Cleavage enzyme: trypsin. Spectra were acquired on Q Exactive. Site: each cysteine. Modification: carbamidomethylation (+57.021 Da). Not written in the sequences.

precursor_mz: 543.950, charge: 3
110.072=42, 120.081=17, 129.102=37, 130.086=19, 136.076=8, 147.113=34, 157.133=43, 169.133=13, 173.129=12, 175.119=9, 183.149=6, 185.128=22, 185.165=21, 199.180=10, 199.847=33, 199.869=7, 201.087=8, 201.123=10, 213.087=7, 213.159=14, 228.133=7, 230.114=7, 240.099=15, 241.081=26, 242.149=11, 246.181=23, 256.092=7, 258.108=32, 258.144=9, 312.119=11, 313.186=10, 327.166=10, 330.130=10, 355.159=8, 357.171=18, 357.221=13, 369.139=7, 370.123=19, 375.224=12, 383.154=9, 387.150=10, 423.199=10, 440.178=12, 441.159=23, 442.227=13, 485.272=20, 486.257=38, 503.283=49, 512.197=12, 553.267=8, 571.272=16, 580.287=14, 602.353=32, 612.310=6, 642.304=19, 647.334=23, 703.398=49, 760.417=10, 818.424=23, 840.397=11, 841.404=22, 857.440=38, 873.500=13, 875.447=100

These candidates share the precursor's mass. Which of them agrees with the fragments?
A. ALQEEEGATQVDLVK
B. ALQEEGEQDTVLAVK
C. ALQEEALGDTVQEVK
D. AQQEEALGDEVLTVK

C

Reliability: almost certain
Fragment annotation:
m/z 875.447: y8
m/z 503.283: y4
m/z 703.398: y6
m/z 157.133: a2
m/z 486.257: y4-NH3
m/z 857.440: y8-H2O
m/z 129.102: y1-H2O
m/z 147.113: y1
m/z 258.108: int(QE)
m/z 602.353: y5
m/z 818.424: y7
m/z 246.181: y2
m/z 185.128: b2
m/z 485.272: y4-H2O
m/z 130.086: y1-NH3
m/z 642.304: b6
m/z 571.272: b5
m/z 240.099: int(QE-H2O)
m/z 442.227: b4
m/z 173.129: int(TV-CO)
m/z 375.224: y3
m/z 312.119: int(EEA-H2O)
m/z 242.149: int(LQ)
m/z 313.186: b3
m/z 330.130: int(EEA)
m/z 387.150: int(QEE)
m/z 201.123: int(TV)
m/z 201.087: int(EA)
m/z 553.267: b5-H2O
m/z 228.133: int(VQ)
m/z 369.139: int(QEE-H2O)
m/z 230.114: int(QE-CO)